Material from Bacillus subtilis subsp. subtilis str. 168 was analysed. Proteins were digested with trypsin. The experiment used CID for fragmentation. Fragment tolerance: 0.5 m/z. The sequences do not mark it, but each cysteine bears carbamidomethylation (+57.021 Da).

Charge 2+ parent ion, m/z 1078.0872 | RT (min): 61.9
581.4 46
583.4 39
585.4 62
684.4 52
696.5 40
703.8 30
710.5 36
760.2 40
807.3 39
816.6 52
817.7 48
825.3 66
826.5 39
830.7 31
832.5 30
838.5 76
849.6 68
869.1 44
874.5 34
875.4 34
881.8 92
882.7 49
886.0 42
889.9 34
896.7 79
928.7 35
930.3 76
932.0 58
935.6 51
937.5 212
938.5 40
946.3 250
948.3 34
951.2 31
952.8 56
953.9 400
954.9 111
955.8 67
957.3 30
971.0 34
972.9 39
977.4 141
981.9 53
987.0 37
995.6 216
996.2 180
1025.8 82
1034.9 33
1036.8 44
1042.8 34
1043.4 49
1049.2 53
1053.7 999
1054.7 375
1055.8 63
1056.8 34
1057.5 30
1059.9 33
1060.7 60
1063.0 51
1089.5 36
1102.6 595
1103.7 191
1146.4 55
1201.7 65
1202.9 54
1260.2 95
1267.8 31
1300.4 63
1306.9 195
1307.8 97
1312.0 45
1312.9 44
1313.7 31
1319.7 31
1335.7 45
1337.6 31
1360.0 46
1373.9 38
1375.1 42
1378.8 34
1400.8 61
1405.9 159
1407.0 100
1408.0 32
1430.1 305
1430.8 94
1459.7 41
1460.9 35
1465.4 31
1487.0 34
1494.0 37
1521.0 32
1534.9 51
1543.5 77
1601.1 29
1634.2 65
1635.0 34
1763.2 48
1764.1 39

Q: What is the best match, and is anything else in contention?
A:
1) IERALLEEVPGVVEVEQVF - confident, 99%

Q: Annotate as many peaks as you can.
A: 1053.7 b(9); 1102.6 y(10); 1054.7 b(9) 13C; 946.3 b(17) 2+; 995.6 b(18) 2+; 937.5 b(8)-NH3; 1306.9 b(12); 1103.7 y(10) 13C; 1405.9 b(13); 1407.0 b(13) 13C; 1307.8 b(12) 13C; 1025.8 a(9); 849.6 y(7); 1201.7 y(11); 1202.9 y(11) 13C; 1534.9 b(14); 1459.7 y(13); 938.5 b(8)-NH3 13C; 696.5 b(6); 583.4 b(5); 1460.9 y(13) 13C; 832.5 y(7)-NH3

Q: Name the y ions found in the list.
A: y7, y10, y11 and y13.

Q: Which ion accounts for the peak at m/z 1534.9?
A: For m/z 1534.9, the assignment is b(14): the first 14 residues (IERALLEEVPGVVE), charge 1+.